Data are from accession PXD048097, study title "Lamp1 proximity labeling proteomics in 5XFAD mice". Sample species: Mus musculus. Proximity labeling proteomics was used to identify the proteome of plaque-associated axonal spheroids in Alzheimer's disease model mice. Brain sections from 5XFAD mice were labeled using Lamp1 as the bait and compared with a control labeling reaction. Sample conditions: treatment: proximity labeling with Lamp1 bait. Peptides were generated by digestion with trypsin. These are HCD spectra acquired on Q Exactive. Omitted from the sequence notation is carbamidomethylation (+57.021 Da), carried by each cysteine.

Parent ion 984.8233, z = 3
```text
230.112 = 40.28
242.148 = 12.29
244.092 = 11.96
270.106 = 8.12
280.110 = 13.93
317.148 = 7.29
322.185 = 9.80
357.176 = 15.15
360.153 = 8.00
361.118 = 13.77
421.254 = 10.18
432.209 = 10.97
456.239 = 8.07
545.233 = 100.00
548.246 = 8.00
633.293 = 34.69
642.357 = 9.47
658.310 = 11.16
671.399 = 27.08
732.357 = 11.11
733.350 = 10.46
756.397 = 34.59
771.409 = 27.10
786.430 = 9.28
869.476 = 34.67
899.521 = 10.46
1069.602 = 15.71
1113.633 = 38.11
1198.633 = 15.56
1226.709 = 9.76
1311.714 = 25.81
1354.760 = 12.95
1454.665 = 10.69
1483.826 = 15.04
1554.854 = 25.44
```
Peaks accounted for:
| m/z | ion |
|---|---|
| 322.185 | y2+ +FR |
| 421.254 | y3+ +V |
| 671.399 | y5+ +HI |
| 786.430 | y6+ +D |
| 899.521 | y7+ +L |
| 1113.633 | y9+ +TL |
| 1226.709 | y10+ +I |
| 1354.760 | y11+ +Q |
| 1483.826 | y12+ +E |
| 1554.854 | y13+ +A |
| 361.118 | b3+ +AEC |
Suggested sequence: AECFETLSAM[Oxidation]ELAEQITLLDHIVFR
Est. probability: 90%
Next best: none found
Modifications: oxidation on M10
Formula: C130H206N32O42S2
Monoisotopic mass: 2951.4409 Da
Precursor mass error: +2.4 ppm
Intensity explained: 27%
Bond coverage: 11 of 24
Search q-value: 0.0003
Protein match: Ras-specific guanine nucleotide-releasing factor 2 (Rasgrf2, P70392)
Location: 947-971
Organism: Mus musculus
Observed mass: 2951.448 Da
Order not shown by the fragments: A1-C3, F4-L12, T17-L18, H21-I22, F24-R25